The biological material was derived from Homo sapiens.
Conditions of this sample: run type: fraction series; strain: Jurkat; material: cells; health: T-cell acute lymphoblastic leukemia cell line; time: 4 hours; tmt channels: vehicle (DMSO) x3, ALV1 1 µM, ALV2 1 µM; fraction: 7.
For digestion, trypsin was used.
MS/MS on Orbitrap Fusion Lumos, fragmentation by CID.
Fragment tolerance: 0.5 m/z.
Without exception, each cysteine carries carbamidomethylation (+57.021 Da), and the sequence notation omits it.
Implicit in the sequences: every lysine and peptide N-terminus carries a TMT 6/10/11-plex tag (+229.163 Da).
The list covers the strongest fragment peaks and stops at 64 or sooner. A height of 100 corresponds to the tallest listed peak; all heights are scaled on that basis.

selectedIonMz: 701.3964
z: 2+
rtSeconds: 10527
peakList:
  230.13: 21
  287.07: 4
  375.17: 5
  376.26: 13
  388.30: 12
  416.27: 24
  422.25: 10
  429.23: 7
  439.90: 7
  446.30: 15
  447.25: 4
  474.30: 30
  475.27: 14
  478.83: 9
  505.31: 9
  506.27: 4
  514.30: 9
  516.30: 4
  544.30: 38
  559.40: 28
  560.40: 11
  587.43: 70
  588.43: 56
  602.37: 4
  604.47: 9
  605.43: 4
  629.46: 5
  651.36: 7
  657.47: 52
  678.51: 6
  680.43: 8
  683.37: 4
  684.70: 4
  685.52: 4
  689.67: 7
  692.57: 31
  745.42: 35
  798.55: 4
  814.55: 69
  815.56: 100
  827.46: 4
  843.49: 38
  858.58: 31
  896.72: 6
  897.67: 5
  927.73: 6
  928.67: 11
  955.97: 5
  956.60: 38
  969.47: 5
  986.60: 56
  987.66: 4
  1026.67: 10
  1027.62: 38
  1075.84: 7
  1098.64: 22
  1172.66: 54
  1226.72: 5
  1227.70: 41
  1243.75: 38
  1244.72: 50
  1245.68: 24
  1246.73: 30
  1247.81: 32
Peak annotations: 986.60 [y8], 657.47 [b3], 1227.70 [b8], 843.49 [b4], 544.30 [b2], 956.60 [b5], 1027.62 [b6], 745.42 [y6], 858.58 [y7], 692.57 [precursor-H2O++], 559.40 [y5], 416.27 [b1], 1098.64 [b7], 446.30 [y4], 388.30 [a1], 560.40 [y5 isotope], 928.67 [a5], 429.23 [y4-NH3], 629.46 [a3], 375.17 [y3], 969.47 [y8-NH3], 516.30 [a2], 447.25 [y4 isotope], 287.07 [y2-NH3], 987.66 [y8 isotope]
Match: WQIWLAAER (confidence 99%)
Modifications: only the fixed ones | Formula: C64[13C]4H101N16[15N]O15 | Calculated mass: 1400.7768 Da | Intensity explained: 42% | Bonds covered: 8 of 8 | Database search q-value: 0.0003 | Protein: Nuclear exosome regulator NRDE2 (NRDE2, Q9H7Z3) | Location: 577-585 | Taxon: Homo sapiens | Observed mass: 1400.778 Da